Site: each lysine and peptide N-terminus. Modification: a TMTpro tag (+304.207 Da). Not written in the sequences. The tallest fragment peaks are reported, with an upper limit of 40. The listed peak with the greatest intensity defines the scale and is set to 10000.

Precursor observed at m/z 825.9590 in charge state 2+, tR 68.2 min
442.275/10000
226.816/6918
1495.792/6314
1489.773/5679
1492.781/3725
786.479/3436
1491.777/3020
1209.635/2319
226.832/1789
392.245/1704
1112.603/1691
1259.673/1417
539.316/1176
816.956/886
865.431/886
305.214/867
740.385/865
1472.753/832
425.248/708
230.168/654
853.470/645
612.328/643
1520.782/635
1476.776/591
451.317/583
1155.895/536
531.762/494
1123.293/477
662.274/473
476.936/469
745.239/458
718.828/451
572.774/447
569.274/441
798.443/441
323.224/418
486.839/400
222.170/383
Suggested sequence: SGYQLQLDGPLR
Match probability: 99%
Modified residues: only the fixed ones | Bonds covered: 5 of 11 | Precursor neutral mass: 1649.903 Da
Labelled peaks:
442.275 → y4
798.443 → y7
1259.673 → y11
392.245 → b1
612.328 → b3
740.385 → b4
853.470 → b5
1209.635 → b8
425.248 → y4-NH3
816.956 → p-H2O++
305.214 → whole tag

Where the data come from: Digestion enzyme: trypsin. Instrument | Orbitrap Fusion Lumos.